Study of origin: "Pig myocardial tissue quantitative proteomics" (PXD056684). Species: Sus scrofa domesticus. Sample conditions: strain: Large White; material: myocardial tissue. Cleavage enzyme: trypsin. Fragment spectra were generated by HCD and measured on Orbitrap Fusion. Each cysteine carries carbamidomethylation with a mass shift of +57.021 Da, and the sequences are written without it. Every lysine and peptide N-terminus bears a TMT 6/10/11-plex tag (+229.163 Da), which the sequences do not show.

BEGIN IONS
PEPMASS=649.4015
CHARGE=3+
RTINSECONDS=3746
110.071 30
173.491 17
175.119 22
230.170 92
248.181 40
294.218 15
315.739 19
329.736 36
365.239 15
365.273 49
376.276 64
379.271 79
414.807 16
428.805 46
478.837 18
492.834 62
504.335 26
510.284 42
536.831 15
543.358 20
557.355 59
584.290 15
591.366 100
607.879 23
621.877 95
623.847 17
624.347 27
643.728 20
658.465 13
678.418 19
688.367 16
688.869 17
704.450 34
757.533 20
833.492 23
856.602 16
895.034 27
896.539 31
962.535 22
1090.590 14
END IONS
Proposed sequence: KAVVQEEISQK [99%]
Chemical formula: C78[13C]12H155N18[15N]3O25 | Theoretical neutral mass: 1945.1817 Da | Backbone bonds with an ion: 10 of 10 | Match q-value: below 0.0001 | Precursor neutral mass: 1945.183 Da | Stretches of unproven order: none
Identified fragments: 230.170 intact tag, 294.218 b1²⁺, 329.736 b2²⁺, 376.276 y1, 379.271 b3²⁺, 428.805 b4²⁺, 492.834 b5²⁺, 504.335 y2, 557.355 b6²⁺, 591.366 y3, 621.877 b7²⁺, 643.728 precursor-NH3³⁺, 658.465 b2, 678.418 b8²⁺, 704.450 y4, 757.533 b3, 833.492 y5, 856.602 b4, 962.535 y6, 1090.590 y7